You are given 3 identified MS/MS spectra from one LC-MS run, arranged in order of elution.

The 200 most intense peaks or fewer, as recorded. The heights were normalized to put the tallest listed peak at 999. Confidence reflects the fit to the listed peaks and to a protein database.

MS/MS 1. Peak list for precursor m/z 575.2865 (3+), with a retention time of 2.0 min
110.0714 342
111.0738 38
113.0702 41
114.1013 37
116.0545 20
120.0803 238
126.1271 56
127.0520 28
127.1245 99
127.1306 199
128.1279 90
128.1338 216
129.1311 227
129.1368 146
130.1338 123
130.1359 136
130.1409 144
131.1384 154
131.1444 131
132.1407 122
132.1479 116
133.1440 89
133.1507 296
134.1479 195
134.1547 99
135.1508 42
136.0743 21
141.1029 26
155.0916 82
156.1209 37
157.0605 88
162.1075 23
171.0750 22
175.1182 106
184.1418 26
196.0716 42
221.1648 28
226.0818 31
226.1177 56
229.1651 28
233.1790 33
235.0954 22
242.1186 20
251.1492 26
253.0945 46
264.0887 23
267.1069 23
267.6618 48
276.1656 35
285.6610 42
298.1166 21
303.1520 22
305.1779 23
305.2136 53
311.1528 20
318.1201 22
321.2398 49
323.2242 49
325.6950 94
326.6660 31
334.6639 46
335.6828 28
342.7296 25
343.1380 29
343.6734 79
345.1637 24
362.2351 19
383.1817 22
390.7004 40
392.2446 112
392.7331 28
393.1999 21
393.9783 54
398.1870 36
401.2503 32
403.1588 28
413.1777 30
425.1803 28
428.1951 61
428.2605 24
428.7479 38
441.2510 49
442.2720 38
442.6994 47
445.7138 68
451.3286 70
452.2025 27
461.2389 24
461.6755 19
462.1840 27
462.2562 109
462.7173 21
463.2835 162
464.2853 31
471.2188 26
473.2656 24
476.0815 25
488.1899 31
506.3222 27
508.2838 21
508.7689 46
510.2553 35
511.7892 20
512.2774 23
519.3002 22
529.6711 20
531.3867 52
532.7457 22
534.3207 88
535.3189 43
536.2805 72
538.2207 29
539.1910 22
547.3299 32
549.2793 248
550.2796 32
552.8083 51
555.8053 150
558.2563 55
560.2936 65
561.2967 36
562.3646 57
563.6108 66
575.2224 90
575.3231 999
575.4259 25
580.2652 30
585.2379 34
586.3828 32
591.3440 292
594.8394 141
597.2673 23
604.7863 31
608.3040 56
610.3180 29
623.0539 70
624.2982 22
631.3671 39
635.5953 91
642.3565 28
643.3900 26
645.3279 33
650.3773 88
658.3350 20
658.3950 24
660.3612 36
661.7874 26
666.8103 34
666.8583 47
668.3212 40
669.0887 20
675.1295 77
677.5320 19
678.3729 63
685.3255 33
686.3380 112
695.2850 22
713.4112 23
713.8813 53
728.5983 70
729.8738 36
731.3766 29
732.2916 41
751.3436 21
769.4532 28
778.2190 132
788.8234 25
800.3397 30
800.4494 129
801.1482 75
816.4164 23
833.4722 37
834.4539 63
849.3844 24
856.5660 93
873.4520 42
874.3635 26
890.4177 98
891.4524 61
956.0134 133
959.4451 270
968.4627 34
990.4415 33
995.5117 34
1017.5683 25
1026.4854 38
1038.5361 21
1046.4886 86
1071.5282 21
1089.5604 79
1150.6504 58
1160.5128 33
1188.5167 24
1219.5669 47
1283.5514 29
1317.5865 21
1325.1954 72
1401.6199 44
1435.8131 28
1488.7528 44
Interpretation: [+304.2071]-SAAGSSS[-18.0106]GFHSWTR
Confidence: fairly confident
Competing matches: [+304.2071]-SAAGSS[-18.0106]SGFHSWTR (doubtful)
The peaks do not settle the modification site.
Modifications: a TMTpro tag on the N-terminus and dehydration on S7; Molecular formula: C69[13C]7H111N21[15N]2O23; Precursor error: -1.3 ppm; Protein match: Neurofilament heavy polypeptide (NEFH, P12036); Residues whose order the peaks leave open: S11-W12
Assignments under the best match: 175.1182 -> y1; 276.1656 -> y2; 549.2793 -> y4; 686.3380 -> y5; 343.6734 -> y5(2+); 890.4177 -> y7; 445.7138 -> y7(2+); 959.4451 -> y8; 1046.4886 -> y9; 666.8103 -> y13(2+); 392.2446 -> b1; 463.2835 -> b2; 534.3207 -> b3; 591.3440 -> b4; 678.3729 -> b5; 891.4524 -> b8; 1038.5361 -> b9; 668.3212 -> y5-H2O; 334.6639 -> y5-H2O(2+); 471.2188 -> y8-H2O(2+); 558.2563 -> y10-H2O(2+); 660.3612 -> b5-H2O; 816.4164 -> b7-H2O; 873.4520 -> b8-H2O; 506.3222 -> a3; 650.3773 -> a5; 110.0714 -> immonium H; 120.0803 -> immonium F; 305.2136 -> tag ion; 126.1271 -> reporter; 127.1245 -> reporter; 127.1306 -> reporter; 128.1279 -> reporter; 128.1338 -> reporter; 129.1311 -> reporter; 129.1368 -> reporter; 130.1338 -> reporter; 130.1359 -> reporter; 130.1409 -> reporter; 131.1384 -> reporter; 131.1444 -> reporter; 132.1407 -> reporter; 132.1479 -> reporter; 133.1440 -> reporter; 133.1507 -> reporter; 134.1479 -> reporter; 134.1547 -> reporter; 135.1508 -> reporter; 111.0738 -> immonium H iso1; 464.2853 -> b2 iso1; 535.3189 -> b3 iso1; 550.2796 -> y4 iso1

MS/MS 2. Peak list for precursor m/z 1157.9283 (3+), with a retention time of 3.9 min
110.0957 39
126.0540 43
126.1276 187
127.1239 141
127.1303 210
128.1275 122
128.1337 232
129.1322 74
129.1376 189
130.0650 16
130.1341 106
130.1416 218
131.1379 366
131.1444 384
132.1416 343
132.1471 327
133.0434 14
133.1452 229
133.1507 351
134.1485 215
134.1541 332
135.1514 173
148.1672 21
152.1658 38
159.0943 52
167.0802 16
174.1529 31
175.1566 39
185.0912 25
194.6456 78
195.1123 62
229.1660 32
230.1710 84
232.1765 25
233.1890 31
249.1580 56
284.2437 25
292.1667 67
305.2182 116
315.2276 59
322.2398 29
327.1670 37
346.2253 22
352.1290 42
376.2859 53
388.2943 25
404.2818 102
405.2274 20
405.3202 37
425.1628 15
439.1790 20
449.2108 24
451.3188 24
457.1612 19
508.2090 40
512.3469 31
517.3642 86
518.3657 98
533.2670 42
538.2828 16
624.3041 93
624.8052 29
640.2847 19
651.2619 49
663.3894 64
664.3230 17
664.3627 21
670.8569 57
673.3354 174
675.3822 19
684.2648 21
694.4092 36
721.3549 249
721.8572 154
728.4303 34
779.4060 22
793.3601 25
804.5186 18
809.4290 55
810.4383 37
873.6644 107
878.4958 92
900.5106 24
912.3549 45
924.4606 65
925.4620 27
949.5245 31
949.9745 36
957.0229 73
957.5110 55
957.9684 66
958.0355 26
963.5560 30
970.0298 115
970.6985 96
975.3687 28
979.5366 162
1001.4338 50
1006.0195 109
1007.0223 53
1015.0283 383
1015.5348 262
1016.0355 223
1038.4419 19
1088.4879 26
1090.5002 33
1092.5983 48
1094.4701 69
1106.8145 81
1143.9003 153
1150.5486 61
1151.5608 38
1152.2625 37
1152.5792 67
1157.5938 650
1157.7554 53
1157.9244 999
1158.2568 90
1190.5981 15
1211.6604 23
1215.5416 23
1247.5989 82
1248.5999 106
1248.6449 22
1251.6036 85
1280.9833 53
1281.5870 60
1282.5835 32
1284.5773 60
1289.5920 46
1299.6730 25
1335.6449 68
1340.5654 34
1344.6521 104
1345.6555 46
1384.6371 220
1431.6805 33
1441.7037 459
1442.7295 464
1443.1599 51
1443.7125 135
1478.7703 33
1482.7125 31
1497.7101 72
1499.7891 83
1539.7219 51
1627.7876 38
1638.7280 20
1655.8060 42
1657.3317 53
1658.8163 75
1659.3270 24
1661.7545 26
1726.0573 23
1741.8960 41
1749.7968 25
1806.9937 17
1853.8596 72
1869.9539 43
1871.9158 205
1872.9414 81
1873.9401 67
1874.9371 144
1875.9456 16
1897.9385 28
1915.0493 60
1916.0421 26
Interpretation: [+304.2071]-VIQWC[+57.0215]THHK[+304.2071]DDPPPPEDDENK[+304.2071] isolated at M+2
Confidence: confident
Modifications: a TMTpro tag on the N-terminus, carbamidomethylation on C5, a TMTpro tag on K9 and a TMTpro tag on K21; Molecular formula: C134[13C]21H236N34[15N]6O47S; Protein match: S-phase kinase-associated protein 1 (SKP1, P63208); Residues whose order the peaks leave open: Q3-D10, P15-E16, E19-N20
Assignments: 451.3188 -> y1; 694.4092 -> y3; 809.4290 -> y4; 924.4606 -> y5; 1150.5486 -> y7; 1247.5989 -> y8; 624.3041 -> y8(2+); 1344.6521 -> y9; 1441.7037 -> y10; 721.3549 -> y10(2+); 404.2818 -> b1; 517.3642 -> b2; 957.5110 -> b10(2+); 1015.0283 -> b11(2+); 664.3230 -> y9-NH3(2+); 1006.0195 -> b11-H2O(2+); 376.2859 -> a1; 292.1667 -> int PPP; 425.1628 -> int DDPP; 439.1790 -> int PPED; 651.2619 -> int PPPEDD; 133.0434 -> immonium C(cam); 126.1276 -> reporter; 127.1239 -> reporter; 127.1303 -> reporter; 128.1275 -> reporter; 128.1337 -> reporter; 129.1322 -> reporter; 129.1376 -> reporter; 130.1341 -> reporter; 130.1416 -> reporter; 131.1379 -> reporter; 131.1444 -> reporter; 132.1416 -> reporter; 132.1471 -> reporter; 133.1452 -> reporter; 133.1507 -> reporter; 134.1485 -> reporter; 134.1541 -> reporter; 135.1514 -> reporter; 518.3657 -> b2 iso1; 624.8052 -> y8(2+) iso1; 721.8572 -> y10(2+) iso1; 810.4383 -> y4 iso1; 925.4620 -> y5 iso1; 1015.5348 -> b11(2+) iso1; 1016.0355 -> b11(2+) iso2; 1151.5608 -> y7 iso1; 1248.5999 -> y8 iso1; 1345.6555 -> y9 iso1

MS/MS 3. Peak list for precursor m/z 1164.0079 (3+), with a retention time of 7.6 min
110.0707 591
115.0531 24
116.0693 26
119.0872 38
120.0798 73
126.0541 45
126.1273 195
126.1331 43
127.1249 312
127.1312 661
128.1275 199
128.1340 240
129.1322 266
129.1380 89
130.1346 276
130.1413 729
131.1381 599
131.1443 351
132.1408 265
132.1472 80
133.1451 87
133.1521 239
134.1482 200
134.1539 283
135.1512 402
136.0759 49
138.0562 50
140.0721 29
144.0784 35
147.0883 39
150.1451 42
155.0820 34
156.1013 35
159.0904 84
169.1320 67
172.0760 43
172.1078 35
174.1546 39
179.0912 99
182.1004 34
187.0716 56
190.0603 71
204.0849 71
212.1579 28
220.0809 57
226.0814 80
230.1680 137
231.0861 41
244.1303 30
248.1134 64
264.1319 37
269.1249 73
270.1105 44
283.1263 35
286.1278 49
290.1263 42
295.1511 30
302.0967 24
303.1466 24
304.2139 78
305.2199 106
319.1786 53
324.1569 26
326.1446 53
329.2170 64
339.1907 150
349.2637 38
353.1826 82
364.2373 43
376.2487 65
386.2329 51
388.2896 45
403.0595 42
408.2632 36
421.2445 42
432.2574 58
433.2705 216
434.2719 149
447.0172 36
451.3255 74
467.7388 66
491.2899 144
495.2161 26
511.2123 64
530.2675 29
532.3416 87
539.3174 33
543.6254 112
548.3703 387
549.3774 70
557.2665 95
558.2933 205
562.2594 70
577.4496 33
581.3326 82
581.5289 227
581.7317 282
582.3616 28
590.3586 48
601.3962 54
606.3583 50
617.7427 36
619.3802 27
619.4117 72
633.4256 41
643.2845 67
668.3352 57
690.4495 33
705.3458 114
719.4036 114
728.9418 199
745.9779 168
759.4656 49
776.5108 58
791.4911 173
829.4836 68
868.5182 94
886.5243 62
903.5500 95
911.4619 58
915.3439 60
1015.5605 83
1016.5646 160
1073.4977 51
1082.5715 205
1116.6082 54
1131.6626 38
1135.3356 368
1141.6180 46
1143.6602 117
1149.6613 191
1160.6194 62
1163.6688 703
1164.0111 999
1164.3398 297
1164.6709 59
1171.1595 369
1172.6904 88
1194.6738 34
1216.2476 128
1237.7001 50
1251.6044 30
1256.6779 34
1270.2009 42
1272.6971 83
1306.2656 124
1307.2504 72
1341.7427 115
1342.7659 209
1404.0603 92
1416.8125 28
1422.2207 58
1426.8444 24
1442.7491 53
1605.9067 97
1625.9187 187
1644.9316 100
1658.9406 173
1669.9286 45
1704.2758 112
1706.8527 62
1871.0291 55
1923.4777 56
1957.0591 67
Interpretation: [+304.2071]-QVSGPERTIPITREEK[+304.2071]PAVTAAPK[+304.2071] isolated at M+2
Confidence: fairly confident
Modifications: a TMTpro tag on the N-terminus, a TMTpro tag on K16 and a TMTpro tag on K24; Molecular formula: C136[13C]21H266N36[15N]6O45; Protein match: Alpha-crystallin B chain (CRYAB, P02511); Residues whose order the peaks leave open: S3-E15, K16-V19, P23-K24
Assignments: 548.3703 -> y2; 619.4117 -> y3; 690.4495 -> y4; 791.4911 -> y5; 745.9779 -> y9(2+); 433.2705 -> b1; 532.3416 -> b2; 601.3962 -> y3-H2O; 1141.6180 -> b8-H2O; 126.1273 -> reporter; 126.1331 -> reporter; 127.1249 -> reporter; 127.1312 -> reporter; 128.1275 -> reporter; 128.1340 -> reporter; 129.1322 -> reporter; 129.1380 -> reporter; 130.1346 -> reporter; 130.1413 -> reporter; 131.1381 -> reporter; 131.1443 -> reporter; 132.1408 -> reporter; 132.1472 -> reporter; 133.1451 -> reporter; 133.1521 -> reporter; 134.1482 -> reporter; 134.1539 -> reporter; 135.1512 -> reporter; 549.3774 -> y2 iso1

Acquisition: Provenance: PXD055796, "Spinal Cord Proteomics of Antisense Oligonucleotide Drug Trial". Sample from Homo sapiens. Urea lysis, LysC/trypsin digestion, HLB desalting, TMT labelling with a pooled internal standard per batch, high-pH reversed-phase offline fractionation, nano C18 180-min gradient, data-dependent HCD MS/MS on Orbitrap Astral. The sample: run type: fraction series; material: spinal cord tissue; extract: high-pH reversed-phase peptide fraction; fraction: 86. Proteolysis: trypsin. MS instrument: Orbitrap Astral | fragmentation: HCD.